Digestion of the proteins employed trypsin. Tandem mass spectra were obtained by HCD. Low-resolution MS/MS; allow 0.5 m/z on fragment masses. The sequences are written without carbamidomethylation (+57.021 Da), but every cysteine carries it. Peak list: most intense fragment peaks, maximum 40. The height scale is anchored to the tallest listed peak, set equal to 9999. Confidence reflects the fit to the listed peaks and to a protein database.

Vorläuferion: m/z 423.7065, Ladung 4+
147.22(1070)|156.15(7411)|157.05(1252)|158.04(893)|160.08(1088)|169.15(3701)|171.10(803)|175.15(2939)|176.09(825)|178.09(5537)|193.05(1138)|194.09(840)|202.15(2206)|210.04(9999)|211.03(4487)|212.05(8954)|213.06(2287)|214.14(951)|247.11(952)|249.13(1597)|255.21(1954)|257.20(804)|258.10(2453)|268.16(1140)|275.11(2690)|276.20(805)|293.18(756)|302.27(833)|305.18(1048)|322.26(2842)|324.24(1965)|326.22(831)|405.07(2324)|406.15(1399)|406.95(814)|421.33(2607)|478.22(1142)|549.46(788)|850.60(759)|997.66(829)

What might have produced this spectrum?
- HHPGEHFEGDKVFR 0.99

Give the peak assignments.
y(1) 175.15
y(2) 322.26
b(2) 275.11
y(3) 421.33
y(2)-NH3 305.18
a(2) 247.11
y(8) 997.66
b(2)-H2O 257.20
y(4) 549.46
y(7) 850.60

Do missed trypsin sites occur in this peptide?
Yes, 1; the enzyme did not cut after K11.

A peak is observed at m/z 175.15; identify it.
The ion y(1) accounts for m/z 175.15: the last residue (R), charge 1+.